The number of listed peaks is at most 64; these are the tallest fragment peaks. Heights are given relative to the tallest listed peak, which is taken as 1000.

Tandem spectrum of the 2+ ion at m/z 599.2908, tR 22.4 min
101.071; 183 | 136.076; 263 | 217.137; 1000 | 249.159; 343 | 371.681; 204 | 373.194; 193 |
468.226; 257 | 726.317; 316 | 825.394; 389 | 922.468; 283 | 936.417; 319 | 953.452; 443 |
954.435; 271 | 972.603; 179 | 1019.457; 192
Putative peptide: MIQVNFGSC(pam)K
Probability correct: 35%
Alternatives: none close
Neutral mass: 1196.567 Da
Peak identities:
101.071; 183 = Imm-Q | 136.076; 263 = ? | 217.137; 1000 = a2 | 249.159; 343 = ? | 371.681; 204 = ? | 373.194; 193 = b3 |
468.226; 257 = y8-H2O 2+ | 726.317; 316 = y6 | 825.394; 389 = y7 | 922.468; 283 = ? | 936.417; 319 = y8-NH3 | 953.452; 443 = y8 |
954.435; 271 = ? | 972.603; 179 = ? | 1019.457; 192 = ?

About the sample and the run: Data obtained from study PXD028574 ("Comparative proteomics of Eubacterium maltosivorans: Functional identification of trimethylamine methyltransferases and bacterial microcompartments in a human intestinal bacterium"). The sample was prepared from Eubacterium maltosivorans. Conditions of this sample: material: cells; medium: basal medium with 2.5 g/L peptone and 2.5 g/L yeast extract; treatment: carnitine; dose: 20 mM; time: late exponential phase. The digesting enzyme was trypsin. Run on Orbitrap Exploris 480, fragmented with HCD.